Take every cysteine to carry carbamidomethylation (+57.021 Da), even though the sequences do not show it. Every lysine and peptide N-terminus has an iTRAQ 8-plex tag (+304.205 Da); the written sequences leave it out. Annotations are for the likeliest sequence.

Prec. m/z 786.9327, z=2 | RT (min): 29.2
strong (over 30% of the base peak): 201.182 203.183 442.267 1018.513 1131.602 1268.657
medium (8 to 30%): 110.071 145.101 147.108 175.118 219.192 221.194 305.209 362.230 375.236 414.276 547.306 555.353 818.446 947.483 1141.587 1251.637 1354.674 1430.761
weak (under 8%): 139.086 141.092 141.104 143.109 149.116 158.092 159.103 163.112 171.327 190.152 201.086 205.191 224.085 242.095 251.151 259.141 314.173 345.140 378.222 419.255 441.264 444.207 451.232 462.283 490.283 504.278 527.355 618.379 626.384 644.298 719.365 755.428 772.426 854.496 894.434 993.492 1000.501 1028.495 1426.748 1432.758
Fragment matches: y1 175.118 | y3 375.236 | y4 504.278 | y6 719.365 | y7 818.446 | y8 947.483 | y9 1018.513 | y10 1131.602 | b1 442.267 | b2 555.353 | b3 626.384 | b4 755.428 | b5 854.496 | y1-NH3 158.092 | y2-NH3 259.141 | y9-H2O 1000.501 | a1 414.276 | a2 527.355 | int(SQE) 345.140 | int(EVSQ) 444.207 | immonium H 110.071
ID: HIAEVSQEVTR [high]
Modifications: only the fixed ones; Formula: C60[13C]7H113N20[15N]O22; Precursor error: -4.2 ppm; Matched intensity: 38%; Bonds covered: 8 of 10; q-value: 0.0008; Precursor neutral mass: 1571.851 Da; Residues whose order the peaks leave open: S6-Q7, V9-T10

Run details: This one is from Capra hircus. Recorded for this sample: strain: Anhui white goat; material: ovary; itraq mix: prepubertal and pubertal ovaries. Proteolytic enzyme: trypsin. The mass spectrometer used for acquisition was Q Exactive HF.